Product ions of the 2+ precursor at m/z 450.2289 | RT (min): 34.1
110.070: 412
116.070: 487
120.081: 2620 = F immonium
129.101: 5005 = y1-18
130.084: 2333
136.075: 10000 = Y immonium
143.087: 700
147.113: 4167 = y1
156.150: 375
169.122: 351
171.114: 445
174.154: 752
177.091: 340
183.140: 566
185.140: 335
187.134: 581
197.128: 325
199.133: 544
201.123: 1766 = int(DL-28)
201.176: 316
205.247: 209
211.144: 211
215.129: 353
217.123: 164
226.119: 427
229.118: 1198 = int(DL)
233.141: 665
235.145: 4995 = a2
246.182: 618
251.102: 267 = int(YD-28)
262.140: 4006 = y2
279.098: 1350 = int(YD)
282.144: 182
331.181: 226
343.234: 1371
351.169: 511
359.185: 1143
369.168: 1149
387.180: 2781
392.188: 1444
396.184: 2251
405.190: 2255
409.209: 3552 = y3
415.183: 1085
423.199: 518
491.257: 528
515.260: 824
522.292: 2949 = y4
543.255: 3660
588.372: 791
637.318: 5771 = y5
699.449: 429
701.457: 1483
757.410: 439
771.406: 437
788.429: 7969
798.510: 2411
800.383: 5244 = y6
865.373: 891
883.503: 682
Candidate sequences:
  VYDLFDK	99%
Calculated mass: 898.4436 Da; Error: -0.4 ppm; Intensity explained: 53%; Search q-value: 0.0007; Residues the ladder does not order: none

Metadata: The digestion used trypsin.